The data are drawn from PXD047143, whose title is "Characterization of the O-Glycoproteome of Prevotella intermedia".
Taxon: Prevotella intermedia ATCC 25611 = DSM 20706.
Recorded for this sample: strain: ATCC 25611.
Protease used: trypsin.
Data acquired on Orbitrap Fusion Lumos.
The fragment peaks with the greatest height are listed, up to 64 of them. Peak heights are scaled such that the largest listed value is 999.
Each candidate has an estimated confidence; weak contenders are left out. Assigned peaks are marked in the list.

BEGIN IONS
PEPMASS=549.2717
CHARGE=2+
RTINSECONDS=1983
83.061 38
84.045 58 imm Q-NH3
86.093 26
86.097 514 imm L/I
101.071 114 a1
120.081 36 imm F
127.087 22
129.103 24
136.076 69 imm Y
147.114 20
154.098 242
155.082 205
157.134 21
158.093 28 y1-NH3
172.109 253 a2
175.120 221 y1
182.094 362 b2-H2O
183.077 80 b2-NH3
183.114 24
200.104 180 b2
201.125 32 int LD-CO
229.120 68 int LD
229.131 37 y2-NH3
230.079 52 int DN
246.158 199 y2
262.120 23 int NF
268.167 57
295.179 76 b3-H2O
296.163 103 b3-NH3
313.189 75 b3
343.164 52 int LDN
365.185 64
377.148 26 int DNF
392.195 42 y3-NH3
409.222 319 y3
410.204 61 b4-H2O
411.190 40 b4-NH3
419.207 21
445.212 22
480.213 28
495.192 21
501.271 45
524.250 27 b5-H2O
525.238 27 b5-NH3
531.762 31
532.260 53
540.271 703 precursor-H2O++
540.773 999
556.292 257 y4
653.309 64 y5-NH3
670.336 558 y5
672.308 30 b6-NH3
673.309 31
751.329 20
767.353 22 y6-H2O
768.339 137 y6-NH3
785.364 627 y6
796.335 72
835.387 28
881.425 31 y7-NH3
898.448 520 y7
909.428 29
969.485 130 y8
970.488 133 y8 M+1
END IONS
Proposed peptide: QALDNFYAR - 99%
Molecular formula: C49H72N14O15; Calculated monoisotopic mass: 1096.5302 Da; Intensity explained: 75%; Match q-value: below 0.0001; Protein match: Phosphoribosylformylglycinamidine synthase (purL, A0A2G8IAN7); Protein positions: 1079-1087; Species: Prevotella intermedia; Precursor neutral mass: 1096.529 Da; Stretches of unproven order: none